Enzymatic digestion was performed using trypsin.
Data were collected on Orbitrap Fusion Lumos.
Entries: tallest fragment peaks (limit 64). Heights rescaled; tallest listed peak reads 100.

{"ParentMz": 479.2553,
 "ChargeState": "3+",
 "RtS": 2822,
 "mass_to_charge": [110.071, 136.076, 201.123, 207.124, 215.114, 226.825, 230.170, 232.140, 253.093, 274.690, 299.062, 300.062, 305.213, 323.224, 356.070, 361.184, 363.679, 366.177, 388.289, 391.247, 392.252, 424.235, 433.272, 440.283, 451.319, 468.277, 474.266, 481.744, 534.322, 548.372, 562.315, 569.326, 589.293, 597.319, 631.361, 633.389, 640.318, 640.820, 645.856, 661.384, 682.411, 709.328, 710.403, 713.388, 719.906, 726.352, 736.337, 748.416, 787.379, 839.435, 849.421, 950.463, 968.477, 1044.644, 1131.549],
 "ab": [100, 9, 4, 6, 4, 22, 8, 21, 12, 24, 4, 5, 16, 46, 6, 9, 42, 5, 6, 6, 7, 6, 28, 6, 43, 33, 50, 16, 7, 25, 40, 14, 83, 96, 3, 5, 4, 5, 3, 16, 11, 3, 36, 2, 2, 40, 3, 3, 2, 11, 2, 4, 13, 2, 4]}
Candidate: [+304.2071]-YEIHDIEGR (prob. 99%)
Modifications: a TMTpro tag on the N-terminus
Calculated monoisotopic mass: 1434.7428 Da
Mass error: +0.9 ppm
Bonds covered: 7 of 8
Neutral mass: 1434.744 Da
Stretches of unproven order: G8-R9
Peak assignments:
110.071  imm H
136.076  imm Y
215.114  y2-NH3
232.140  y2
253.093  int(HD)
305.213  cleaved tag
361.184  y3
363.679  y6^2+
366.177  int(IHD)
424.235  b4^2+
440.283  a1
468.277  b1
474.266  y4
481.744  b5^2+
569.326  a2
589.293  y5
597.319  b2
682.411  a3
709.328  y6-NH3
710.403  b3
726.352  y6
839.435  y7
950.463  y8-H2O
968.477  y8